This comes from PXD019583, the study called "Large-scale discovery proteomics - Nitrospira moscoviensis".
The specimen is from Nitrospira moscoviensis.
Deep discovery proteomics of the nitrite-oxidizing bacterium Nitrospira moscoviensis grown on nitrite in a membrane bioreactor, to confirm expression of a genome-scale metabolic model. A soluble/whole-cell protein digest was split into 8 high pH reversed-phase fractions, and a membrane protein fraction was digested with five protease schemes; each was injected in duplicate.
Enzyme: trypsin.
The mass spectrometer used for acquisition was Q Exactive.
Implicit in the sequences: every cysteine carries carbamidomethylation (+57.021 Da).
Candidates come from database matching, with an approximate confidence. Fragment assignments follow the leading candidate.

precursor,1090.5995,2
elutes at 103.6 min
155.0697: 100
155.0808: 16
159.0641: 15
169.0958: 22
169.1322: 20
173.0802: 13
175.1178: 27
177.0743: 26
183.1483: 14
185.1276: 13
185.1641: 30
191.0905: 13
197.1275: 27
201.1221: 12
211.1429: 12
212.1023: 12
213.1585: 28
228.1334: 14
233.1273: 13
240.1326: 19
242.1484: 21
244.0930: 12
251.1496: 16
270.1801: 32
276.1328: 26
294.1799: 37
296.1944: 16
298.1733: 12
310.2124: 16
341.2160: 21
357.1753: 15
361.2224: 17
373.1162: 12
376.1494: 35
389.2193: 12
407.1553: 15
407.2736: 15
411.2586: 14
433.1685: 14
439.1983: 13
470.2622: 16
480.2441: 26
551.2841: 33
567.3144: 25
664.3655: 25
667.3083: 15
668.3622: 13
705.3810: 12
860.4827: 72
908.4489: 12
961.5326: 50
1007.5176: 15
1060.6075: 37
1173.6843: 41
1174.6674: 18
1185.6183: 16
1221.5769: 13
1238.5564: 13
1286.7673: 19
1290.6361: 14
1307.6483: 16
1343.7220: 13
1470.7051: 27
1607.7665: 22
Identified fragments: 185.16 is a2+ | 213.16 is b2+ | 242.15 is int(LGA) | 270.18 is b3+ | 276.13 is int(GAF) | 294.18 is y2+ | 298.17 is int(VTP) | 310.21 is int(PVL) | 341.22 is b4+ | 357.18 is int(DQL) | 389.22 is int(LGAF) | 407.16 is int(YDQ) | 411.26 is int(LVTP) | 439.20 is int(GAFY) | 470.26 is int(DQLL) | 480.24 is y4+ | 551.28 is y5+ | 567.31 is int(PVLAAD) | 664.37 is y6+ | 860.48 is y8+ | 961.53 is y9+ | 1007.52 is b9+ | 1060.61 is y10+ | 1173.68 is y11+ | 1286.77 is y12+
Interpretation: VLGAFYDQLLVTPVLAADFK (almost certain, 99%)
Modified residues: none; Calculated monoisotopic mass: 2179.1929 Da; Precursor error: -3.9 ppm; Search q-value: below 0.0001; From protein: DUF1207 domain-containing protein (NITMOv2_3970, A0A0K2GHL1); Protein positions: 239-258; Species: Nitrospira moscoviensis